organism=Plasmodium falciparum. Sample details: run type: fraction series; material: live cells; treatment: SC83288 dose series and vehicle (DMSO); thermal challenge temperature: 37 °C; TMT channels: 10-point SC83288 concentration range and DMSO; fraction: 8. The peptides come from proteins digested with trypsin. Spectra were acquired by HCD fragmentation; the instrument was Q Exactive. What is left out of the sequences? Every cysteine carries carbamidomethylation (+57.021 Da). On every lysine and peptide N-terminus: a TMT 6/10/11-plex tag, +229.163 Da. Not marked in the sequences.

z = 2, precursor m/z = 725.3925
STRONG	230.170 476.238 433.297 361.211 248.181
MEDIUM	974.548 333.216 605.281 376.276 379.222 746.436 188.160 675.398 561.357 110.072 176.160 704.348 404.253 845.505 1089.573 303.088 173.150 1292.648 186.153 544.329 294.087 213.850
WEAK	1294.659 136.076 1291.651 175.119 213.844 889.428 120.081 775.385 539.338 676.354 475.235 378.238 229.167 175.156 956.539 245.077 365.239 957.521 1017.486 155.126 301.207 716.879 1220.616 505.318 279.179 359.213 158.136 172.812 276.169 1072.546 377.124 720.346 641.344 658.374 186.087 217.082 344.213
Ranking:
1. MDEVANQGK	confident
Formula: C55[13C]8H106N14[15N]2O20S
Theoretical neutral mass: 1448.7699 Da
Source protein: Phosphoglycerate mutase (PF3D7_1120100, Q8IIG6)
Location: 240-248
Protein's organism: Plasmodium falciparum
Neutral mass: 1448.770 Da
Assigned peaks: [(230.170, "whole tag"), (476.238, "b2"), (433.297, "y2"), (361.211, "b1"), (974.548, "y7"), (333.216, "a1"), (605.281, "b3"), (376.276, "y1"), (746.436, "y5"), (675.398, "y4"), (561.357, "y3"), (704.348, "b4"), (845.505, "y6"), (1089.573, "y8"), (544.329, "y3-NH3"), (889.428, "b6"), (775.385, "b5"), (676.354, "a4"), (956.539, "y7-H2O"), (245.077, "int. DE"), (957.521, "y7-NH3"), (1017.486, "b7"), (716.879, "parent-NH3++"), (1072.546, "y8-NH3"), (658.374, "y4-NH3"), (186.087, "int. AN"), (217.082, "int. DE-CO")]